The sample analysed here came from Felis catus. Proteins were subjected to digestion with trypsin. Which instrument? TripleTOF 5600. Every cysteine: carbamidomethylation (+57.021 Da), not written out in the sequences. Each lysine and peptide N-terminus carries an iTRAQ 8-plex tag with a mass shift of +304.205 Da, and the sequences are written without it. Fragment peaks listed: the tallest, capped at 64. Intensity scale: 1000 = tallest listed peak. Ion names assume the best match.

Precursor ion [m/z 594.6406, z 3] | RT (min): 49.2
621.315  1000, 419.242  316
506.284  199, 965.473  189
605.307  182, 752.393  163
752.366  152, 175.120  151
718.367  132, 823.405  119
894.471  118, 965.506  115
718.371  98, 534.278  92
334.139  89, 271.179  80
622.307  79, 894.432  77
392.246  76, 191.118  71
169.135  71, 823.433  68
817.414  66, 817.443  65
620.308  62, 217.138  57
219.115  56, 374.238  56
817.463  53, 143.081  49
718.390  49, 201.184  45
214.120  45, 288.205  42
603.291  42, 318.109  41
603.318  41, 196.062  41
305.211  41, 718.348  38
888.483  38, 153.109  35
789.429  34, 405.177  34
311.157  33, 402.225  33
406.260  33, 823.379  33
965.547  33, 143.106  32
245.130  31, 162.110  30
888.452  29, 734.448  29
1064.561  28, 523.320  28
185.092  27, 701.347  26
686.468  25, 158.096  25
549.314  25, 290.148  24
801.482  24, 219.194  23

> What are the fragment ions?
y1 175.120, y2 288.205, y3 419.242, y4 534.278, y5 605.307, y6 752.366, y7 823.405, y9 965.473, y10 1064.561, b1 392.246, b2 506.284, b3 621.315, b4 718.367, b5 817.443, b6 888.483, y2-NH3 271.179, b4-NH3 701.347, internal AA 143.081, internal AF-CO 191.118, internal AAA 214.120, internal ML-CO 217.138, internal AF 219.115, internal ML 245.130, internal AAF 290.148, internal ADM 318.109, internal FAD 334.139, internal AFAD 405.177, cleaved tag 305.211

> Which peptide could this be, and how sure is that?
SNDPVAAAFADMLR
Confidence: 0.99
Close rivals: none close

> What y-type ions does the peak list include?
y1, y2, y3, y4, y5, y6, y7, y9 and y10.

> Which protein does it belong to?
Tropomodulin 3 (TMOD3, A0ABI7ZNA3), residues 239 to 252.

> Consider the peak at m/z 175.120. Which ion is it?
m/z 175.120: y1, the last residue (R), charge 1+.

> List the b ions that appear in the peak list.
b1, b2, b3, b4, b5 and b6.